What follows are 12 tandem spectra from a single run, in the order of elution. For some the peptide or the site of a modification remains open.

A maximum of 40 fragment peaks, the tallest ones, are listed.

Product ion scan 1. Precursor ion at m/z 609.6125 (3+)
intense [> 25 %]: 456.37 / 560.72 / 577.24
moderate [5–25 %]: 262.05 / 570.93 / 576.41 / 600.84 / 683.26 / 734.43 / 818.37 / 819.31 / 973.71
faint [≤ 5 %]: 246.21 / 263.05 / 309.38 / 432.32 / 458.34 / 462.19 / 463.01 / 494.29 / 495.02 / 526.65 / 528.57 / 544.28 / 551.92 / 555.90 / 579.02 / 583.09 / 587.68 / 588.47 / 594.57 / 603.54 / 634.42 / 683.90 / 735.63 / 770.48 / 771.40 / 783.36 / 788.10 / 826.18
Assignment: (+229.16)-SGSRPQS(+79.97)PSGDAESR
Confidence: 0.95
Fragment matches: 262.05: y2, 309.38: b4 2+, 456.37: b7-H3PO4 2+ or y12 3+, 462.19: y4, 683.26: b11 2+, 734.43: b13-H3PO4 2+, 783.36: b13 2+, 818.37: y8, 819.31: y8 isotope

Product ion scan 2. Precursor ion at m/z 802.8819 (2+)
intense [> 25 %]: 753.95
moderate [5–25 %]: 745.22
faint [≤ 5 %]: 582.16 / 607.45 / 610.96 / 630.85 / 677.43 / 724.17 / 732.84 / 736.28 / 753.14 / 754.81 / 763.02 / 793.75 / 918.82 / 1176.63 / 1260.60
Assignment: (+229.16)-DK(+229.16)S(+79.97)EEESSR
Confidence: 0.40
Other contenders: (+229.16)-DK(+229.16)SEEES(+79.97)SR, probability 0.25; (+229.16)-DK(+229.16)SEEESS(+79.97)R, probability 0.25
These differ only in where the modification sits.
Fragment matches (top candidate): 582.16: y8-H3PO4 2+, 753.95: precursor-H3PO4 2+, 793.75: precursor-H2O 2+

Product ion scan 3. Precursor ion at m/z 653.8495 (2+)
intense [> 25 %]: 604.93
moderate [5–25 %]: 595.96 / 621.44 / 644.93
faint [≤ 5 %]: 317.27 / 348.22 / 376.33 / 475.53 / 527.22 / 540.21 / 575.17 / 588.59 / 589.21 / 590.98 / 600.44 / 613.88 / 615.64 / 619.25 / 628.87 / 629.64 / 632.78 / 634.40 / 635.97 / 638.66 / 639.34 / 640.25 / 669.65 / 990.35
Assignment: (+229.16)-SPGS(+79.97)GHVK(+229.16)
Confidence: 0.90
Other contenders: (+229.16)-S(+79.97)PGSGHVK(+229.16), probability 0.05
These differ only in where the modification sits.
Fragment matches (top candidate): 317.27: b1, 604.93: precursor-H3PO4 2+, 621.44: b4-NH3, 644.93: precursor-H2O 2+

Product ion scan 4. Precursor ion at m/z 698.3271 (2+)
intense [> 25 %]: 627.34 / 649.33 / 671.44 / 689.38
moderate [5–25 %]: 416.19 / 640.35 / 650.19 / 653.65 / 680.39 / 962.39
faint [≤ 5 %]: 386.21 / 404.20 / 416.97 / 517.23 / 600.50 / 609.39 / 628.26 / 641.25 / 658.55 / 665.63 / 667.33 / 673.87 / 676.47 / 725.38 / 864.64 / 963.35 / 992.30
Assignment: (+229.16)-SSPGQPSSS(+79.97)PR
Confidence: 0.35
Other contenders: (+229.16)-SSPGQPSS(+79.97)SPR, probability 0.10; (+229.16)-SSPGQPS(+79.97)SSPR, probability 0.10
These differ only in where the modification sits.
Fragment matches (top candidate): 404.20: b2, 649.33: precursor-H3PO4 2+, 689.38: precursor-H2O 2+

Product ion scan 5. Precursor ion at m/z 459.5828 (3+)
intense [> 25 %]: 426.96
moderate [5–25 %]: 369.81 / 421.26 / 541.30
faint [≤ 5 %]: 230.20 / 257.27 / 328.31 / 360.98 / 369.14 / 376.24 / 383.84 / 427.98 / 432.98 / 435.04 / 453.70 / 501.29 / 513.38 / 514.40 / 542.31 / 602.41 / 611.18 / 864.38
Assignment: (+229.16)-AIGS(+79.97)EPHK(+229.16)
Confidence: 0.98
Fragment matches: 257.27: y2 2+, 369.81: y4 2+, 376.24: y1, 383.84: b6-H3PO4 2+, 426.96: precursor-H3PO4 3+, 513.38: y2, 514.40: y2 isotope, 864.38: b6

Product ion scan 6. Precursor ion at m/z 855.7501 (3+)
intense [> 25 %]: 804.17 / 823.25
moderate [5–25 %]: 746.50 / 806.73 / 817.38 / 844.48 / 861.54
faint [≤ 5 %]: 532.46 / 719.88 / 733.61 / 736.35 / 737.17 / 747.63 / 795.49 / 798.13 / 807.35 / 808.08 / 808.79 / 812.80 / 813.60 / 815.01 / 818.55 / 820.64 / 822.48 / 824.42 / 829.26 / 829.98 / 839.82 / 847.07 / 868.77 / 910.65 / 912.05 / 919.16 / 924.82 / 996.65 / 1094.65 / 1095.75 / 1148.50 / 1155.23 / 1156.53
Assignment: (+229.16)-GSQEDDPAASQRPPS(+79.97)NSGVK(+229.16)
Confidence: 0.55
Other contenders: (+229.16)-GSQEDDPAASQRPPSNS(+79.97)GVK(+229.16), probability 0.45
These differ only in where the modification sits.
Fragment matches (top candidate): 736.35: b12 2+, 746.50: b5, 747.63: b5 isotope, 795.49: y13-H2O 2+, 804.17: y14-H3PO4 2+, 823.25: precursor-H3PO4 3+, 861.54: b6, 910.65: y15 2+, 996.65: y8-H3PO4, 1095.75: b19 2+

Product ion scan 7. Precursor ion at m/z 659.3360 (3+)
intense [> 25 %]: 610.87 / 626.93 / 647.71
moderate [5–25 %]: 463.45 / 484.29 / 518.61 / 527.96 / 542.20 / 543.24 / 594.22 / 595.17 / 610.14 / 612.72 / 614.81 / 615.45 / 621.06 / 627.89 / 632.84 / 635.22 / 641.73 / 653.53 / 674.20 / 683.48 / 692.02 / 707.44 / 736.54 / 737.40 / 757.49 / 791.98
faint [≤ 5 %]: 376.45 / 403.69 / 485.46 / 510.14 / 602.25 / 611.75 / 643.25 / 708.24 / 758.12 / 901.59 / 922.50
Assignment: (+229.16)-SRS(+79.97)PSTESQLMSK(+229.16)
Confidence: 0.45
Other contenders: (+229.16)-SRSPS(+79.97)TESQLMSK(+229.16), probability 0.25; (+229.16)-SRSPST(+79.97)ESQLMSK(+229.16), probability 0.15; (+229.16)-S(+79.97)RSPSTESQLMSK(+229.16), probability 0.05
These differ only in where the modification sits.
Fragment matches (top candidate): 376.45: y1, 463.45: y2 or b6 2+, 527.96: b7 2+, 542.20: b3-H3PO4, 543.24: b3-H3PO4 isotope, 594.22: y3, 595.17: y3 isotope, 626.93: precursor-H3PO4 3+, 635.22: b9 2+, 653.53: precursor-H2O 3+, 692.02: b10 2+, 707.44: y4, 757.49: b11 2+, 922.50: y6

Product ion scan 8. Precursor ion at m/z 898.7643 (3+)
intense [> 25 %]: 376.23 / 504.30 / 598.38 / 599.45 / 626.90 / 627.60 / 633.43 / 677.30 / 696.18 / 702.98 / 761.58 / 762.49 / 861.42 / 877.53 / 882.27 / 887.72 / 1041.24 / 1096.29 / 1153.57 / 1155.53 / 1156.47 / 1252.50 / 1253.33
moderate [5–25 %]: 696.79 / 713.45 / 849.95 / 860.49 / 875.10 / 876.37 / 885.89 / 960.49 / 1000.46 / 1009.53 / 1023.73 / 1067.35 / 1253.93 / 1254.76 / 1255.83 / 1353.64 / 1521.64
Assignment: (+229.16)-SLS(+79.97)VPTDSGVTSVDYDEEQK(+229.16)
Confidence: 0.55
Other contenders: (+229.16)-S(+79.97)LSVPTDSGVTSVDYDEEQK(+229.16), probability 0.35; (+229.16)-SLSVPT(+79.97)DSGVTSVDYDEEQK(+229.16), probability 0.05
These differ only in where the modification sits.
Fragment matches (top candidate): 376.23: y1, 504.30: y2, 598.38: b4-H3PO4, 599.45: b4-H3PO4 isotope, 626.90: b10 2+, 633.43: y3, 677.30: b11 2+, 696.18: b4, 761.58: b13-H2O 2+, 860.49: b15-H3PO4 2+ or y5-NH3, 876.37: b6-H2O, 877.53: y5, 1000.46: y16 2+, 1009.53: b7, 1096.29: b18 2+ or b8, 1153.57: b9, 1155.53: y7, 1156.47: y7 isotope, 1252.50: b10, 1253.33: b10 isotope, 1353.64: b11, 1521.64: b13-H2O

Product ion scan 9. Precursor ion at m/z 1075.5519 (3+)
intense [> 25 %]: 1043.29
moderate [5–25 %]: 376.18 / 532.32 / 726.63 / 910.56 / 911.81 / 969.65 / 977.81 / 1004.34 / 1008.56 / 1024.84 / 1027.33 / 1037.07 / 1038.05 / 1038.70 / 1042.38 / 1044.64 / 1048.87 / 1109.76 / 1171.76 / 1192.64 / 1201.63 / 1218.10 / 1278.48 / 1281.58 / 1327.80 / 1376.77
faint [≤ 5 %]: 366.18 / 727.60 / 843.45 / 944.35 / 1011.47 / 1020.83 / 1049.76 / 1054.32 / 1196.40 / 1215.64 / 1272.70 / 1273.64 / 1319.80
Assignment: (+229.16)-GPRPGSLDY(+79.97)SSGEGLGLTFGGPSPGPVK(+229.16)
Confidence: 0.25
Other contenders: (+229.16)-GPRPGS(+79.97)LDYSSGEGLGLTFGGPSPGPVK(+229.16), probability 0.10; (+229.16)-GPRPGSLDYSS(+79.97)GEGLGLTFGGPSPGPVK(+229.16), probability 0.10; (+229.16)-GPRPGSLDYS(+79.97)SGEGLGLTFGGPSPGPVK(+229.16), probability 0.05
These differ only in where the modification sits.
Fragment matches (top candidate): 366.18: b2-H2O, 376.18: y1, 726.63: y5, 727.60: y5 isotope, 910.56: y7, 1024.84: y9, 1027.33: b18 2+, 1171.76: y10, 1272.70: y11, 1273.64: y11 isotope

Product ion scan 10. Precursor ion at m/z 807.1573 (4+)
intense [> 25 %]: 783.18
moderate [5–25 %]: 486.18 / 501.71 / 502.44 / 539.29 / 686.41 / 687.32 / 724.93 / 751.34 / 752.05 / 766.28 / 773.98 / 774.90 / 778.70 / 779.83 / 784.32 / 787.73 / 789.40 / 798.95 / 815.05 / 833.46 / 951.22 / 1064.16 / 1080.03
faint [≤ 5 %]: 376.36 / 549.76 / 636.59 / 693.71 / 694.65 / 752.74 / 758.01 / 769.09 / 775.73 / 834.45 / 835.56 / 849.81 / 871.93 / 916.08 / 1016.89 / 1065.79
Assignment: (+229.16)-GIGGMK(+229.16)PSMS(+79.97)DTNLAEAGHFFYK(+229.16)
Confidence: 0.50
Other contenders: (+229.16)-GIGGMK(+229.16)PS(+79.97)MSDTNLAEAGHFFYK(+229.16), probability 0.35
These differ only in where the modification sits.
Fragment matches (top candidate): 376.36: y1, 501.71: b6 2+, 539.29: y2, 686.41: y3, 687.32: y3 isotope, 751.34: b11-H3PO4 2+, 833.46: y4, 834.45: y4 isotope, 951.22: b15-H3PO4 2+

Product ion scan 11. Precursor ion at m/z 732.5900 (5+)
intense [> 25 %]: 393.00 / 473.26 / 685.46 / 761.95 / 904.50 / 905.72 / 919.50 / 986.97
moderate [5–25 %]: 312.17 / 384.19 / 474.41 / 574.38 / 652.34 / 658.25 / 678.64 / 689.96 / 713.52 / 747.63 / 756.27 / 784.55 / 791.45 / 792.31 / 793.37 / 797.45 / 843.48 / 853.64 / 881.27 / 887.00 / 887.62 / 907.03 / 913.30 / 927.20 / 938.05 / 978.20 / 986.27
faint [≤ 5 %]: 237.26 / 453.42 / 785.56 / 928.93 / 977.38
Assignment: (+229.16)-GLDFEIPPPSPPLNLHELSGPAEGT(+79.97)PLTPK(+229.16)
Confidence: 0.50
Other contenders: (+229.16)-GLDFEIPPPS(+79.97)PPLNLHELSGPAEGTPLTPK(+229.16), probability 0.25; (+229.16)-GLDFEIPPPSPPLNLHELS(+79.97)GPAEGTPLTPK(+229.16), probability 0.15
These differ only in where the modification sits.
Fragment matches (top candidate): 237.26: y2 2+, 393.00: y5 2+, 473.26: y2, 474.41: y2 isotope, 574.38: y3, 658.25: y17-H3PO4 3+, 784.55: y5, 785.56: y5 isotope, 791.45: b5, 792.31: b5 isotope, 904.50: b6, 919.50: y24 3+

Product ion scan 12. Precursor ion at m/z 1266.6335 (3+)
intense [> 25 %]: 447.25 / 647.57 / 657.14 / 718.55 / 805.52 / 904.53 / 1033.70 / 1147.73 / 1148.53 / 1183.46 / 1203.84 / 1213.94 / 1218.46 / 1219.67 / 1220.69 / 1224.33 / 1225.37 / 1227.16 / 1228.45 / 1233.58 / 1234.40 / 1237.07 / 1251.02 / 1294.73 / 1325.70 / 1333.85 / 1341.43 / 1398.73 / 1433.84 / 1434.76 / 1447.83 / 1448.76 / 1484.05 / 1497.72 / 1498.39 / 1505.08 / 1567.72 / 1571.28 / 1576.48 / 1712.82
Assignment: (+229.16)-HLSNVSSTGSIDM(+15.99)VDS(+79.97)PQLATLADEVSASLAK(+229.16)
Confidence: 0.60
Other contenders: (+229.16)-HLSNVS(+79.97)STGSIDM(+15.99)VDSPQLATLADEVSASLAK(+229.16), probability 0.05; (+229.16)-HLSNVSS(+79.97)TGSIDM(+15.99)VDSPQLATLADEVSASLAK(+229.16), probability 0.05; (+229.16)-HLSNVSSTGS(+79.97)IDM(+15.99)VDSPQLATLADEVSASLAK(+229.16), probability 0.05
These differ only in where the modification sits.
Fragment matches (top candidate): 447.25: y2, 647.57: y4, 657.14: b11 2+, 718.55: y5, 805.52: y6, 904.53: y7, 1033.70: y8, 1147.73: b19 2+, 1148.53: y9, 1183.46: b20 2+, 1219.67: y10, 1220.69: y10 isotope, 1233.58: b21 2+, 1234.40: precursor-H3PO4 3+, 1251.02: y22-H3PO4 2+, 1294.73: b11-H2O or y23-H3PO4 2+, 1325.70: b23 2+, 1333.85: b24-H3PO4 2+, 1398.73: b25-H3PO4 2+, 1433.84: y12, 1434.76: y12 isotope, 1447.83: b25 2+, 1505.08: y13, 1576.48: b28 2+

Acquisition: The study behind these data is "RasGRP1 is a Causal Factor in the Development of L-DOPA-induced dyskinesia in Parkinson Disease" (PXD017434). Derived from Mus musculus. Conditions of this sample: material: striatum; treatment: L-DOPA; extract: phosphopeptide enrichment (Fe-NTA). The proteins underwent trypsin digestion. The fragmentation method was CID, and the measurements were made on Orbitrap Fusion. Fragment masses are of low resolution, good to about 0.5 m/z.